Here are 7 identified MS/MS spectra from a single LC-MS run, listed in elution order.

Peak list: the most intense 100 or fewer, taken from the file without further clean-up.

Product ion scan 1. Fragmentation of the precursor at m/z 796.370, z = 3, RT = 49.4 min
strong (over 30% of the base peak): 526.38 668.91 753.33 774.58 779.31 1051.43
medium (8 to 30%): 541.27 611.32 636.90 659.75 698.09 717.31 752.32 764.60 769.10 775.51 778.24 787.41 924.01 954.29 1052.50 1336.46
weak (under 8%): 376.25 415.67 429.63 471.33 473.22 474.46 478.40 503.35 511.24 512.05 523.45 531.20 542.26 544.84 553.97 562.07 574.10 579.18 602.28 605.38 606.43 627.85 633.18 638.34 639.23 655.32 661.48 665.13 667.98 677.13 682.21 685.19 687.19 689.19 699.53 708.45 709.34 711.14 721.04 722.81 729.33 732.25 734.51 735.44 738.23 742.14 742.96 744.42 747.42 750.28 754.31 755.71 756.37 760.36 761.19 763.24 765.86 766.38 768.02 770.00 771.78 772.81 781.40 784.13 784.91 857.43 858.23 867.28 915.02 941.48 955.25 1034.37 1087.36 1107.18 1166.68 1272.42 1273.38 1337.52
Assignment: [TMT6plex]-W[Dioxidation]LHC[Carbamidomethyl]M[Oxidation]TDDPPTTNPPTAR (85%)
Monoisotopic mass: 2386.0885 Da
Matched intensity: 45%
Backbone bonds with an ion: 8 of 17
Protein: NADH dehydrogenase [ubiquinone] 1 alpha subcomplex subunit 12 (Ndufa12, Q7TMF3)
Protein positions: 89-106
Order not shown by the fragments: W1-H3, M5-D7, P14-R18
Explained peaks: 668.91 = b8^2 | 1051.43 = y10 | 526.38 = y10^2 | 611.32 = b7^2 | 541.27 = y5 | 1052.50 = y10 13C | 924.01 = b13^2 | 1336.46 = b8 | 659.75 = b8-H2O^2 | 954.29 = y9 | 717.31 = b9^2 | 698.09 = b3 | 1166.68 = y11 | 1337.52 = b8 13C | 542.26 = y5 13C | 858.23 = b4 | 655.32 = y6 | 857.43 = y8 | 955.25 = y9 13C

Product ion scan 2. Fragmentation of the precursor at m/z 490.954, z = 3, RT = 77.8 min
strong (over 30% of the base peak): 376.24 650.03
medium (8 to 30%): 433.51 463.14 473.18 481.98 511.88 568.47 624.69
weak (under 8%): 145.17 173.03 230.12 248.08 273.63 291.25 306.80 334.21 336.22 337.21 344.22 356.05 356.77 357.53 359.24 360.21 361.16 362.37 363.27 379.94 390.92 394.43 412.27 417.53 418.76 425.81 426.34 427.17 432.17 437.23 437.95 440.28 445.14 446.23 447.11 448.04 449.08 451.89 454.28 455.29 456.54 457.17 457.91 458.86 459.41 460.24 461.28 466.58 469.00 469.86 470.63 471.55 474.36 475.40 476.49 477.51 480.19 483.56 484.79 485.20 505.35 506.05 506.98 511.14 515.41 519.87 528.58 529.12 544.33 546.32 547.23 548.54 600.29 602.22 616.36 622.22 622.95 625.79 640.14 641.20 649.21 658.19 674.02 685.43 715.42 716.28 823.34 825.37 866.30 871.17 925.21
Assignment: TAYLPHELLGK[TMT6plex] (99%)
Monoisotopic mass: 1469.8445 Da
Matched intensity: 59%
Backbone bonds with an ion: 5 of 10
Protein: Small ribosomal subunit protein mS29 (Dap3, Q9ER88)
Protein positions: 314-324
Order not shown by the fragments: T1-A2, P5-L9
Explained peaks: 650.03 = y9^2 | 376.24 = y1 | 433.51 = y2 or y9^3 | 511.88 = y7^2 | 463.14 = b8^2 or y6^2 | 568.47 = y8^2 | 519.87 = b9^2 | 173.03 = b2 | 449.08 = b4 | 336.22 = b3 | 359.24 = y1-NH3 | 145.17 = a2

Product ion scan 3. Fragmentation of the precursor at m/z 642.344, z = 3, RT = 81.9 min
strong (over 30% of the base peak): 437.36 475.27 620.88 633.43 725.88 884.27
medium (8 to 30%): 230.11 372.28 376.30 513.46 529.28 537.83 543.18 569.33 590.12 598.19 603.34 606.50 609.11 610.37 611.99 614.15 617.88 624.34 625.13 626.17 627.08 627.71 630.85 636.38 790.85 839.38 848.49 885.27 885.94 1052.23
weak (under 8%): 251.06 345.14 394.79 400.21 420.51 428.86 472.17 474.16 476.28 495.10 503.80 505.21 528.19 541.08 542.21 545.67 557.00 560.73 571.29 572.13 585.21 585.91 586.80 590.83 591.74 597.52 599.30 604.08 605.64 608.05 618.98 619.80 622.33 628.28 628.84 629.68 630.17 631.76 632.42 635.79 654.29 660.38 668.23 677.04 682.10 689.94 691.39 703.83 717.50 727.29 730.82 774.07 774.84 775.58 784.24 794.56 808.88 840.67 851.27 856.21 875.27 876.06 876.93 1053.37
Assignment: [TMT6plex]-DRLELW[Dioxidation]C[Carbamidomethyl]TDVK[TMT6plex] (90%)
Monoisotopic mass: 1924.0130 Da
Matched intensity: 28%
Backbone bonds with an ion: 8 of 10
Protein: 26S proteasome non-ATPase regulatory subunit 13 (Psmd13, Q9WVJ2)
Protein positions: 351-361
Order not shown by the fragments: R2-L3, L5-W6
Explained peaks: 725.88 = b9^2 | 475.27 = y2 | 614.15 = b3 | 376.30 = y1 | 790.85 = y10^2 | 617.88 = b7^2 | 636.38 = parent-H2O^3 | 590.12 = y3 | 537.83 = b6^2 | 372.28 = b4^2 | 691.39 = y4 | 476.28 = y2 13C | 345.14 = b1 | 851.27 = y5

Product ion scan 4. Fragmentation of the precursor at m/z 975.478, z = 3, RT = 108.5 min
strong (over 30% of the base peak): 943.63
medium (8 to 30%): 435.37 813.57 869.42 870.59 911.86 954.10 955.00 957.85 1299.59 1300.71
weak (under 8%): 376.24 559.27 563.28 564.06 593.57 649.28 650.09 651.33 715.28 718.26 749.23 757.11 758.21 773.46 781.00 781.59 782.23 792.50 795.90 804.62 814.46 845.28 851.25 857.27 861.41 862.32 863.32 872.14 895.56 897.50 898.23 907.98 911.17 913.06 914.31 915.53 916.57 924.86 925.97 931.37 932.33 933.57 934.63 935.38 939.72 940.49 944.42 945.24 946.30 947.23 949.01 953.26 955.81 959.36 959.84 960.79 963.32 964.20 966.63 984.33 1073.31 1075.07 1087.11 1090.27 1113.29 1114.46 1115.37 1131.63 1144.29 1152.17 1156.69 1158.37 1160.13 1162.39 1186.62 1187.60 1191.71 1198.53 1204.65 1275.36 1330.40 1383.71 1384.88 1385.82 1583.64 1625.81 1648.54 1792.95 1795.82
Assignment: [TMT6plex]-GYIW[Dioxidation]NYGAIPQTWEDPGHSDK[TMT6plex] (85%)
Monoisotopic mass: 2923.4183 Da
Matched intensity: 19%
Backbone bonds with an ion: 5 of 20
Protein: Inorganic pyrophosphatase (Ppa1, Q9D819)
Protein positions: 89-109
Order not shown by the fragments: G1-I3, W4-N5, Y6-A8, I9-D15, P16-D20
Explained peaks: 1299.59 = y9 or b9 | 813.57 = b12^2 or y12^2 | 869.42 = y6 | 435.37 = y6^2 | 870.59 = y6 13C | 376.24 = y1 | 1186.62 = b8 | 563.28 = b3 | 895.56 = b5 | 1187.60 = b8 13C

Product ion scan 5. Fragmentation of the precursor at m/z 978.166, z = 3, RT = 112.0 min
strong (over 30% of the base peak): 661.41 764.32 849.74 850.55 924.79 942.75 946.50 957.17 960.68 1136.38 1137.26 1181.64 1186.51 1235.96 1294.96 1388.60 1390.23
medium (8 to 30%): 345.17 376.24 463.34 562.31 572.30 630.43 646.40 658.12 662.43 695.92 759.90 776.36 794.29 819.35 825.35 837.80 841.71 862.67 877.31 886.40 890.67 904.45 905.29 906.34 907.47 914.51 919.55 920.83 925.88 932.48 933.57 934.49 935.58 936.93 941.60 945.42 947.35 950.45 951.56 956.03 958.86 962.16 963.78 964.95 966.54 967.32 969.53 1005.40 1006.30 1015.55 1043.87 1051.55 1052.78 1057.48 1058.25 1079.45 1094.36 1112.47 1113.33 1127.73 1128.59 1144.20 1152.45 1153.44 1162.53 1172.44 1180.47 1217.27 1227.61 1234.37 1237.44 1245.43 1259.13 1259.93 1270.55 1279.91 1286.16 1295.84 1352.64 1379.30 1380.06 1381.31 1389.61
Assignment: [TMT6plex]-DVQGW[Trp->Kynurenin]GENDRGVSFTFGADVVSK[TMT6plex] (85%)
Monoisotopic mass: 2931.4768 Da
Matched intensity: 30%
Backbone bonds with an ion: 14 of 22
Protein: Serine/threonine-protein phosphatase PP1-beta catalytic subunit (Ppp1cb, P62141)
Protein positions: 211-233
Order not shown by the fragments: V2-Q3, G4-W5, G6-E7, G11-T15, G17-A18
Explained peaks: 1136.38 = b19^2 | 1235.96 = b21^2 | 1294.96 = y22^2 | 661.41 = y4 | 849.74 = y14^2 | 1186.51 = b20^2 | 1234.37 = b9 | 463.34 = y2 | 941.60 = b15^2 | 904.45 = y7 | 1152.45 = y9 or y19^2 | 572.30 = b3 | 562.31 = y3 | 662.43 = y4 13C | 345.17 = b1 | 776.36 = y5 | 907.47 = y15^2 | 1057.48 = y18^2 | 905.29 = y7 13C | 376.24 = y1 | 695.92 = b10^2 | 1051.55 = y8 | 819.35 = b5 | 886.40 = y7-H2O | 1005.40 = b7

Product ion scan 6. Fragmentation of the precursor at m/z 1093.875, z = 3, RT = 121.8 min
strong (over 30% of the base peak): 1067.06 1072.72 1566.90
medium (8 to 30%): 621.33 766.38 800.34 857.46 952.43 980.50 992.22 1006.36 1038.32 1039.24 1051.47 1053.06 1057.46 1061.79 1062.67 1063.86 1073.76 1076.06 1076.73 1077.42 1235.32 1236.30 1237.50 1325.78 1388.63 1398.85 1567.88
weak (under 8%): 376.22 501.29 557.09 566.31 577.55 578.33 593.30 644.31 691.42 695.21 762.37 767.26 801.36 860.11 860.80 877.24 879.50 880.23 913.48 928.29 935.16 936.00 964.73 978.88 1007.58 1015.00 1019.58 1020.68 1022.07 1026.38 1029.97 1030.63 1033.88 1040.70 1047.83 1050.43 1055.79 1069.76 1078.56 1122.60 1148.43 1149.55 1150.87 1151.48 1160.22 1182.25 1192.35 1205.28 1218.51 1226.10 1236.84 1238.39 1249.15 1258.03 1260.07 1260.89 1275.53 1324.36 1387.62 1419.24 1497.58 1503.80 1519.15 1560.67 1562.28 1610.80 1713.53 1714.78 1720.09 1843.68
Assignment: [TMT6plex]-VDTVNNM[Oxidation]ADELINSGHSDAATIAEW[Trp->Kynurenin]K[TMT6plex] (90%)
Monoisotopic mass: 3278.6131 Da
Matched intensity: 13%
Backbone bonds with an ion: 12 of 25
Protein: Spectrin beta chain, non-erythrocytic 1 (Sptbn1, Q62261)
Protein positions: 1755-1780
Order not shown by the fragments: V1-V4, N5-M7, A8-D9, E10-I12, N13-S17, T21-I22
Explained peaks: 1051.47 = y7 | 1038.32 = y17^2 | 766.38 = y4 | 1237.50 = y9 | 980.50 = y6 | 1122.60 = y8 | 767.26 = y4 13C | 1022.07 = b17^2 | 376.22 = y1 | 644.31 = b4 | 1019.58 = b7 | 1238.39 = y9 13C | 695.21 = y3 | 566.31 = y2 | 1560.67 = b12 | 1020.68 = b7 13C

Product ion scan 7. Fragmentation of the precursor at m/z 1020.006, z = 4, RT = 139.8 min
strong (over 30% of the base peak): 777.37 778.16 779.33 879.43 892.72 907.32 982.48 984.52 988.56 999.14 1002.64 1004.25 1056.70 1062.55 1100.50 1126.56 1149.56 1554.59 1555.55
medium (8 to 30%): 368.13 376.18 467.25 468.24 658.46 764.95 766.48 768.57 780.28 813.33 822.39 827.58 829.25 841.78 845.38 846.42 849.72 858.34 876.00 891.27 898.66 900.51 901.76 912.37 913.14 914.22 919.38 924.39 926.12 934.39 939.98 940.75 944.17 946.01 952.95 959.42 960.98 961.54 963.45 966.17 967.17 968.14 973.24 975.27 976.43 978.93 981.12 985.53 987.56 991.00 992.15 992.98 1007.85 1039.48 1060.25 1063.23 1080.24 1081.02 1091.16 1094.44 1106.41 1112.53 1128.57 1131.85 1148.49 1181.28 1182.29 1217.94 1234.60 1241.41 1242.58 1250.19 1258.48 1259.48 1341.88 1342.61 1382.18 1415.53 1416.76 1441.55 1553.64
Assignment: [TMT6plex]-ELLDSLPMDAYTHGC[Carbamidomethyl]ILHPELTVDSM[Oxidation]IPAYATTR with an M+1 precursor (98%)
Monoisotopic mass: 4074.9944 Da
Matched intensity: 24%
Backbone bonds with an ion: 11 of 33
Protein: Ganglioside-induced differentiation-associated protein 1 (Gdap1, O88741)
Protein positions: 126-159
Order not shown by the fragments: E1-L6, P7-M8, D9-H13, G14-L17, P19-E20, T22-D24, P28-R34
Explained peaks: 984.52 = b24^3 | 779.33 = y7 | 879.43 = b21^3 | 1062.55 = b26^3 | 1554.59 = y14 | 1555.55 = y14 13C | 1126.56 = y10 | 892.72 = y8 | 900.51 = b6 | 780.28 = y7 13C | 1148.49 = b18^2 | 1128.57 = b8 | 1039.48 = y9 | 1080.24 = b17^2 | 1181.28 = y21^2 | 959.42 = y17^2 | 1441.55 = y13

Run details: Sample from Mus musculus. The digest was prepared with trypsin. Mass spectrometer: Orbitrap Eclipse. Fragmentation method: CID. The fragment scans are low resolution (about ±0.5 m/z).